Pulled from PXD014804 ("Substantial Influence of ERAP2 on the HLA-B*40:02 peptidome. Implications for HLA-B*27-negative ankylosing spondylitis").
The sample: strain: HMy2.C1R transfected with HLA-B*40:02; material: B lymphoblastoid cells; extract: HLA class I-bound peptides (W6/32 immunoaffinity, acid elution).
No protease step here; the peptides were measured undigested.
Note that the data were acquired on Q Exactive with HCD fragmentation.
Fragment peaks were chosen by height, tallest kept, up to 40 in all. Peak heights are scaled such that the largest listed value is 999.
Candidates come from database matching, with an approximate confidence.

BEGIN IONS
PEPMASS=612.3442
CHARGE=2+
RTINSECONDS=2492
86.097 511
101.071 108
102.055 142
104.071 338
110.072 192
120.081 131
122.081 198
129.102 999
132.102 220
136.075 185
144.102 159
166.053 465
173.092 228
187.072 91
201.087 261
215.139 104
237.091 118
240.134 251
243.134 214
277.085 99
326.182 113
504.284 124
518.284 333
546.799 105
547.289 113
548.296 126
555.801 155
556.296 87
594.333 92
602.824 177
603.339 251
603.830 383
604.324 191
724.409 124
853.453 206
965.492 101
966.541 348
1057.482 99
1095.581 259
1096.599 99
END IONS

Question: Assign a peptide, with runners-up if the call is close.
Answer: KEIEERLHGL, 90%

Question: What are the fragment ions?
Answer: immonium L/I 86.097 | immonium E 102.055 | immonium H 110.072 | y1 132.102 | internal EI-28 215.139 | b2-18 240.134 | internal EI 243.134 | y3 326.182 | b8^2 518.284 | b9^2 546.799 | y9^2 548.296 | p-18^2 603.339 | p-17^2 603.830 | y6 724.409 | y7 853.453 | y8 966.541 | y9 1095.581

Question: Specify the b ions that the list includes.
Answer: b8 and b9.

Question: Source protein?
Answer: Phospholipase DDHD1 (DDHD1, Q8NEL9), residues 591 to 600.

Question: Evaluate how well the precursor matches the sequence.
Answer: We calculate m/z 612.3408, so the error is +5.6 ppm.